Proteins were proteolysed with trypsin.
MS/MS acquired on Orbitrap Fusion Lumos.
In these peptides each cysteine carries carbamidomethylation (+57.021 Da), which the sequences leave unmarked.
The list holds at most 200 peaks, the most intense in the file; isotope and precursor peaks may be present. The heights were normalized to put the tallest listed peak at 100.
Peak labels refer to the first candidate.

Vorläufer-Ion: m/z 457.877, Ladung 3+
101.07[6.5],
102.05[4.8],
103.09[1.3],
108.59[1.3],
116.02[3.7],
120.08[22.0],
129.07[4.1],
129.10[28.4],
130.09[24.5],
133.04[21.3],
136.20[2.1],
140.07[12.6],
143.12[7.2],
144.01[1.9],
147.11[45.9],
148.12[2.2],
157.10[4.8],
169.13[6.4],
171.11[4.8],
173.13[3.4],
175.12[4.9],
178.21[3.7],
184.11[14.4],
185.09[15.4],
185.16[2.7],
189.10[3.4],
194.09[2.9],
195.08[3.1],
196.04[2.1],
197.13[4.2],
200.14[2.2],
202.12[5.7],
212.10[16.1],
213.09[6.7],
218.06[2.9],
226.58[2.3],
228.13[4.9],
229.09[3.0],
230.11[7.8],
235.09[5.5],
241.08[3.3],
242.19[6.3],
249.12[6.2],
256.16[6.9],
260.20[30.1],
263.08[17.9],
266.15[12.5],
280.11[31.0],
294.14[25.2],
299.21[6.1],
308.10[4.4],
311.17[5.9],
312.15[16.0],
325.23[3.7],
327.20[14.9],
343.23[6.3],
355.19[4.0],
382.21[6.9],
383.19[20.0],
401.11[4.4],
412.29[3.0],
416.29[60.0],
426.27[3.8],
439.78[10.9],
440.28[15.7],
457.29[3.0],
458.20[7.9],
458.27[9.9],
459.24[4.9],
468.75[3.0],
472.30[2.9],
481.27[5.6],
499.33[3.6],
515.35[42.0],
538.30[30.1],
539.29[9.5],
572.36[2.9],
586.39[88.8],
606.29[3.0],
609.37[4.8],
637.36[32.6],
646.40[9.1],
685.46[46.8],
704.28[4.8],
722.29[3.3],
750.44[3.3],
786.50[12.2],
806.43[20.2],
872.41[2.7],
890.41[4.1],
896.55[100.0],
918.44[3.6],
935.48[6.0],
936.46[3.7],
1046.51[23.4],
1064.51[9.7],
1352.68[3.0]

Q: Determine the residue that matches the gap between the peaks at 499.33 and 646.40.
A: Spacing 147.07 -> phenylalanine (F), residue mass 147.07.

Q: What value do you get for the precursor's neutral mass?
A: Evaluating 3 × (m/z − 1.00728) gives 1370.609 Da.

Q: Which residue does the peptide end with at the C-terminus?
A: K, lysine.

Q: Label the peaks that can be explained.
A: y1 +K 147.11; y3 +PV 343.23; y4 +R 499.33; y5 +F 646.40; y6 +C 806.43; y7 +E 935.48; y8 +E 1064.51; y9++ +F 606.29; b2 +CF 308.10; y1-H2O 129.10; y1-NH3 130.09; y7-NH3 918.44; y8-H2O 1046.51; a1 133.04; a2 280.11; imm E 102.05; imm F 120.08; y1 iso1 148.12

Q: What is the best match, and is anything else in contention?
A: CFEECFRPVK (very strong)

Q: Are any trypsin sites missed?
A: There are none.

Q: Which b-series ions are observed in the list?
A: b2.

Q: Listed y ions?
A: y1, y3, y4, y5, y6, y7, y8 and y9.

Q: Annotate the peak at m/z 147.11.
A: The ion y1 gives the peak at m/z 147.11; it corresponds to the last residue (K), charge 1+.